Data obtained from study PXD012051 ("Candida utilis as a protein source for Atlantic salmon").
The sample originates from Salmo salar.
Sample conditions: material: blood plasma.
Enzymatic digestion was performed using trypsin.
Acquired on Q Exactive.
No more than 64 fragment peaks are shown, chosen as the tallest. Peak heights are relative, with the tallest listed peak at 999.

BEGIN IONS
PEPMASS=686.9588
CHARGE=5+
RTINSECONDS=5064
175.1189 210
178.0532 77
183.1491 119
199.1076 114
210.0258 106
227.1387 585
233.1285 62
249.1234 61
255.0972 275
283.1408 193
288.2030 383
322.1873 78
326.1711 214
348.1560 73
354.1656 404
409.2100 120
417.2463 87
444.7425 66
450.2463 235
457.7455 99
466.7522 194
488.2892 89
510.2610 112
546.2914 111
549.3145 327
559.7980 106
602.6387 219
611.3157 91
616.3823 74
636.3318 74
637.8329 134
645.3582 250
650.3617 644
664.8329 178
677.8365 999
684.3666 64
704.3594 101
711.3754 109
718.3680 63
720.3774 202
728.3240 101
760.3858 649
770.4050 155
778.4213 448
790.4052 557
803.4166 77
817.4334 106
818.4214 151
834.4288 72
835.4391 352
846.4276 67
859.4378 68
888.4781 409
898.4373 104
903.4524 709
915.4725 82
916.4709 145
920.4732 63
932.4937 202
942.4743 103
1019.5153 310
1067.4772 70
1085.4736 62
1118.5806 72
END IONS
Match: KVM[Oxidation]IKPYSPMTFVQTDKPIYNPGQTVQFR with an M+1 precursor (prob. 55%) or KVM[Oxidation]IKPYSPMTFVQ[Deamidated]TDKPIYNPGQTVQFR (prob. 20%) or something unlisted (prob. 25%)
Precursor neutral mass: 3429.758 Da (M+1 peak)
What each peak is (best match):
| m/z | ion |
|---|---|
| 175.1189 | y1 |
| 283.1408 | internal PGQ |
| 322.1873 | y2 |
| 348.1560 | internal PYS |
| 450.2463 | y3 |
| 457.7455 | y8-18^2 |
| 466.7522 | y8^2 |
| 488.2892 | b4 |
| 549.3145 | y4 |
| 611.3157 | internal PGQTVQ |
| 616.3823 | b5 |
| 637.8329 | b11-18^2 |
| 650.3617 | y5 |
| 711.3754 | b12-18^2 |
| 720.3774 | b12^2 |
| 778.4213 | y6 |
| 817.4334 | y7-18 |
| 818.4214 | y7-17 |
| 835.4391 | y7 |
| 915.4725 | y8-17 |
| 916.4709 | y8-17 iso1 |
| 932.4937 | y8 |